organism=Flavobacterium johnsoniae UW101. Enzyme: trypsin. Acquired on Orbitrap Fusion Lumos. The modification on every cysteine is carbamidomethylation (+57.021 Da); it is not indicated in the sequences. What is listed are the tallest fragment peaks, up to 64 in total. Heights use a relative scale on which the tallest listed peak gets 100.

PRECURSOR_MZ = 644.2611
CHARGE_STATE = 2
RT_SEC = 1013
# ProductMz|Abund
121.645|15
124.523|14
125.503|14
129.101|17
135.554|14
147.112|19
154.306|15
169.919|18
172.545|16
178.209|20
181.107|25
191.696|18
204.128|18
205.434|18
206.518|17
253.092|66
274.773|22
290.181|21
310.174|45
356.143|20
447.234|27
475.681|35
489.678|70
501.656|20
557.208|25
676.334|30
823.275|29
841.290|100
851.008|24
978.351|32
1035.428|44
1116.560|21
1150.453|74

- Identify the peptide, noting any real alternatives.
  HDEDDTQHYK (confident)

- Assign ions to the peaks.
  129.101 → y1-H2O
147.112 → y1
253.092 → b2
310.174 → y2
447.234 → y3
489.678 → b8^2
676.334 → y5
823.275 → b7-H2O
841.290 → b7
978.351 → b8
1035.428 → y8
1150.453 → y9

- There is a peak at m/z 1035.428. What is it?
  The peak at m/z 1035.428 is the ion y8, which here means the last 8 residues (EDDTQHYK), charge 1+.